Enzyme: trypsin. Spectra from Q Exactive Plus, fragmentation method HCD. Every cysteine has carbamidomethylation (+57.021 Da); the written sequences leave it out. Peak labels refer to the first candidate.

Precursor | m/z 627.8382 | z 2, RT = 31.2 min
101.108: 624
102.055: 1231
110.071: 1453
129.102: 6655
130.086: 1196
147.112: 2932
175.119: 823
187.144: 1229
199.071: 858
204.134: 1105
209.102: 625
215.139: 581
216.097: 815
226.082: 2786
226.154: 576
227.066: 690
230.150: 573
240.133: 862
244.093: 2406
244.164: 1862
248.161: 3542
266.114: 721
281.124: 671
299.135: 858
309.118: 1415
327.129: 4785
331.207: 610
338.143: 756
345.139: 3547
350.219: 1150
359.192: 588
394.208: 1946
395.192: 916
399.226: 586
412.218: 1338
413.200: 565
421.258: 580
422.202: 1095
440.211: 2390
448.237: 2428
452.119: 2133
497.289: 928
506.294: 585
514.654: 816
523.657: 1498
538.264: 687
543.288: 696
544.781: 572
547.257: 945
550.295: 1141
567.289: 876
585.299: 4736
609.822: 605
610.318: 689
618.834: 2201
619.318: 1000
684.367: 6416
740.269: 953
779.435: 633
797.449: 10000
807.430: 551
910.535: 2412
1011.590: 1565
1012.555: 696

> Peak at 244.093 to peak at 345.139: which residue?
A difference of 101.046 is observed; it matches threonine (T), residue mass 101.048.

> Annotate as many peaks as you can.
101.108 -> imm K, 102.055 -> a1, 110.071 -> imm H, 129.102 -> y1-H2O, 130.086 -> y1-NH3, 147.112 -> y1, 187.144 -> int(TI-CO), 209.102 -> int(HA), 215.139 -> int(TI), 216.097 -> a2, 226.082 -> b2-H2O, 227.066 -> b2-NH3, 230.150 -> y2-H2O, 244.093 -> b2, 248.161 -> y2, 327.129 -> b3-H2O, 338.143 -> int(HAE), 345.139 -> b3, 350.219 -> int(IVH), 359.192 -> y3-H2O, 399.226 -> y7^2, 421.258 -> int(IVHA), 440.211 -> b4-H2O, 448.237 -> y4, 497.289 -> y9-H2O^2, 506.294 -> y9^2, 567.289 -> y5-H2O, 585.299 -> y5, 618.834 -> prec-H2O^2, 619.318 -> prec-NH3^2, 684.367 -> y6, 779.435 -> y7-H2O, 797.449 -> y7, 807.430 -> b7, 910.535 -> y8, 1011.590 -> y9

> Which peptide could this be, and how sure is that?
#1 ENTIIVHAETK - 99%

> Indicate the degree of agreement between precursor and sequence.
With a calculated m/z of 627.8381, the error comes to +0.2 ppm.